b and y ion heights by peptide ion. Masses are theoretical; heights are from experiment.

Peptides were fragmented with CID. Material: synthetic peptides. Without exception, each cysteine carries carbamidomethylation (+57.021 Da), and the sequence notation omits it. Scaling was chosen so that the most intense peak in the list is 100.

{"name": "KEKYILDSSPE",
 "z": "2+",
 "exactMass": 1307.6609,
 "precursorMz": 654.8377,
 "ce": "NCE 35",
 "mz_values": [245.113,258.145,332.145,386.240,388.239,419.177,445.753,489.269,526.269,532.785,534.204,549.303,581.311,590.790,647.288,662.387,760.372,775.471,890.498,923.436,977.530,1051.531,1064.562,1180.573],
 "intensity_values": [99,7,12,8,1,5,2,5,15,6,13,7,15,13,11,9,5,38,42,8,18,12,100,10],
 "ion": ["y2","b2","y3","b3","b6++","y4","b7++","b8++","y9++","b9++","y5","b4","b10++","y10++","y6","b5","y7","b6","b7","y8","b8","y9","b9","y10"]}

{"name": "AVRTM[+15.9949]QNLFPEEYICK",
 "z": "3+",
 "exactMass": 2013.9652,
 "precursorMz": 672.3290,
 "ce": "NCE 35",
 "mz_values": [307.143,327.214,409.203,420.228,428.262,465.745,469.718,539.279,543.252,575.297,583.291,587.805,599.794,652.327,656.816,703.356,712.333,716.848,798.380,817.398,841.376,854.922,922.937,930.483,934.937,938.429,1077.551,1085.497,1198.581],
 "intensity_values": [1,1,4,1,1,36,64,92,20,1,4,3,2,3,2,2,2,7,3,2,4,4,2,13,5,100,24,16,3],
 "ion": ["y2","b3","b7++","y3","b4","b8++","y7++","b9++","y8++","b5","y4","b10++","y9++","b11++","y10++","b6","y5","b12++","b13++","b7","y6","b14++","y14++","b8","b15++","y7","b9","y8","y9"]}

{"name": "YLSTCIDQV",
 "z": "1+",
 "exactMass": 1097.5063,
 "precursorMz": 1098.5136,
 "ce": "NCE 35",
 "mz_values": [465.234,474.256,625.265,634.286,735.334,738.349,822.366,853.376,935.450,981.435],
 "intensity_values": [2,2,17,26,26,27,43,94,5,100],
 "ion": ["b4","y4","b5","y5","y6","b6","y7","b7","y8","b8"]}